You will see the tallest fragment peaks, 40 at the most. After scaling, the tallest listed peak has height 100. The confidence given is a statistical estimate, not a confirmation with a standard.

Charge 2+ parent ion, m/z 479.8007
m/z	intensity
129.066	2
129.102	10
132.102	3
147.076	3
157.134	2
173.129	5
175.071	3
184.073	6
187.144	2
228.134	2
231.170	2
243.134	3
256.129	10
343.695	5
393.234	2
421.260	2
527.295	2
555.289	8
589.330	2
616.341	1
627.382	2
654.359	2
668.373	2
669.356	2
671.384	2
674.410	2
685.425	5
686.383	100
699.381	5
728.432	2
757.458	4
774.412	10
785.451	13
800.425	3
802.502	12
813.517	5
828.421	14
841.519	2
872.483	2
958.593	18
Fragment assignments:
- y2, 231.170
- y6, 674.410
- y7, 802.502
- b6, 627.382
- b7, 728.432
- b8, 841.519
- b8^2, 421.260
- a2, 129.102
- a8, 813.517
- prec, 958.593
Match: GVKDKVTLV
Reliability: very likely
PTMs: none | Calculated monoisotopic mass: 957.5859 Da | Mass error: +1.0 ppm | Explained intensity: 20% | Cleavages seen: 5 of 8 | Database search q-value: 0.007 | From protein: Catechol O-methyltransferase (COMT, P21964) | Location: 157-165 | Order not shown by the fragments: G1-V2, D4-V6
Likely co-fragmented peptide: SSVPRTAEL (2+, m/z 480.26): y1 132.102, b2 175.071, b5 527.295, y5 589.330, y6 686.383, b7 699.381, y7 785.451, b8 828.421, y8 872.483

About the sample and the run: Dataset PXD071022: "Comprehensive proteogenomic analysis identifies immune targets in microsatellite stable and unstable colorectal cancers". The sample is from Homo sapiens. Sample conditions: material: primary tumor tissue (colon); clinical group: colorectal adenocarcinoma; extract: HLA class I peptides (W6/32 immunoprecipitation). Peptides analyzed as is, no protease digest. Measured on Orbitrap Ascend.